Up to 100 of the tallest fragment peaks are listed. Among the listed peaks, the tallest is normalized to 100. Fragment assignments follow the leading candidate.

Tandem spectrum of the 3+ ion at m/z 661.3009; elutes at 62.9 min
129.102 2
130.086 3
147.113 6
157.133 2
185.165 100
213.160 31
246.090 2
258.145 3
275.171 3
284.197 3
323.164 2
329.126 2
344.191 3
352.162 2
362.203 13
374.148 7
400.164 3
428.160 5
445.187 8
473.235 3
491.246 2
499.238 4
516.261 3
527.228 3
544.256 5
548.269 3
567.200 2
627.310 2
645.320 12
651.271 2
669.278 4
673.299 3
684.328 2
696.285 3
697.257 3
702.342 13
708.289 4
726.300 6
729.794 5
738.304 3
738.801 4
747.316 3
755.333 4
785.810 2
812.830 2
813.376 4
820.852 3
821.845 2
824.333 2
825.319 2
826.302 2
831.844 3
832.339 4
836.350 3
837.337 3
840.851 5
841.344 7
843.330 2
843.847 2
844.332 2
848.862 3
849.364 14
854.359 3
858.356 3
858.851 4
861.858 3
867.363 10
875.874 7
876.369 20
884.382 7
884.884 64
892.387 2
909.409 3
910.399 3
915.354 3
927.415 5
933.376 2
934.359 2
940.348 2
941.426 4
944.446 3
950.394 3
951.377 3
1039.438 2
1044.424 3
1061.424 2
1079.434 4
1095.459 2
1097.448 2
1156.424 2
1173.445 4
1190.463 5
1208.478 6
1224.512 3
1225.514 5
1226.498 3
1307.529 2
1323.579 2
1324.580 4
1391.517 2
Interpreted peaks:
y1-H2O+: 129.102
y1-NH3+: 130.086
y1+: 147.113
a2+: 185.165
b2+: 213.160
internal MN: 246.090
y2-NH3+: 258.145
y2+: 275.171
b3+: 284.197
y6++: 323.164
y3-H2O+: 344.191
y3+: 362.203
internal AGMN: 374.148
y4-H2O+: 473.235
y4+: 491.246
y5+: 548.269
y6-H2O+: 627.310
y6+: 645.320
y7-H2O+: 684.328
y7+: 702.342
y15-NH3++: 812.830
y8-NH3+: 813.376
y16-H2O++: 840.851
y16-NH3++: 841.344
y17-H2O++: 876.369
b9-NH3+: 892.387
b9+: 909.409
y9-NH3+: 927.415
y9+: 944.446
y11-H2O+: 1208.478
y11+: 1226.498
Peptide call: VIAGMNAVEENQGPGESQK + an aluminium ion in place of three protons (+23.958 Da) (site open)
Confidence in the match: 90%
Protein: DNA (cytosine-5)-methyltransferase 3A (DNMT3A, Q9Y6K1)
Taxon: Homo sapiens
Observed mass: 1980.881 Da

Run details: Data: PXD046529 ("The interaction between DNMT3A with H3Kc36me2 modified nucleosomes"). This sample is of Homo sapiens origin. Sample details: material: recombinant DNMT3A1 (1-427) in complex with H3Kc36me2 nucleosomes; treatment: EDC/sulfo-NHS cross-linking; extract: gel bands above DNMT3A1 1-427, tryptic digest. Enzyme used for proteolysis: trypsin. Which instrument? Orbitrap Fusion Lumos.